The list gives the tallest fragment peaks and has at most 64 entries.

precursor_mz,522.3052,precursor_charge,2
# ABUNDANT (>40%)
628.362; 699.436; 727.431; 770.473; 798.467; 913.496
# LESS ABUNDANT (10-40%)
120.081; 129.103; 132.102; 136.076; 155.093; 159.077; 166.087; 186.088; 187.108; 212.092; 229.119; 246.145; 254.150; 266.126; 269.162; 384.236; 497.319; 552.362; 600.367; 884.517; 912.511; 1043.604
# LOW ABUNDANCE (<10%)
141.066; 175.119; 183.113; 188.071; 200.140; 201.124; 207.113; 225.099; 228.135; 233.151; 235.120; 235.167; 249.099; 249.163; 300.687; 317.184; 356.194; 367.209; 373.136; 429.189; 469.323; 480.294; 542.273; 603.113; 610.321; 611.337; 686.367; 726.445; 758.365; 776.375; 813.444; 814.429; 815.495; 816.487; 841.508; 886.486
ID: VQRIMVANI
How sure: 0.99
Runners-up: n/a
Precursor mass error: +0.1 ppm | Share of listed intensity explained: 54% | Bond coverage: 7 of 8 | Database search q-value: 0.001 | From protein: Vesicle-trafficking protein SEC22b (SEC22B, O75396) | Location: 145-153 | Species: Homo sapiens | Neutral mass: 1042.596 Da | Residues whose order the peaks leave open: V1-Q2
Fragment assignments: 628.362 = b5+, 699.436 = a6+, 798.467 = b7+, 770.473 = a7+, 727.431 = b6+, 912.511 = b8+, 600.367 = a5+, 884.517 = a8+, 384.236 = b3+, 132.102 = y1+, 229.119 = y2-NH3+, 497.319 = b4+, 1043.604 = parent+, 246.145 = y2+, 200.140 = a2+, 469.323 = a4+, 228.135 = b2+, 367.209 = b3-NH3+, 317.184 = y3+, 611.337 = b5-NH3+, 249.163 = b4++, 480.294 = b4-NH3+

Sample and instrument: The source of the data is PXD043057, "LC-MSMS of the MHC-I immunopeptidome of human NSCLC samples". The sample was prepared from Homo sapiens. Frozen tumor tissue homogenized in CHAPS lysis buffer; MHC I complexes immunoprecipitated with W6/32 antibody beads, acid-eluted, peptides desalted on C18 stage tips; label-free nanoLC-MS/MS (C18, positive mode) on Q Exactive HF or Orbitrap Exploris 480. Conditions of this sample: material: lung tumor tissue; clinical group: non-small cell lung carcinoma; extract: MHC class I immunoprecipitation (W6/32), eluted peptides. Data were acquired on peptides that had not been treated with a protease.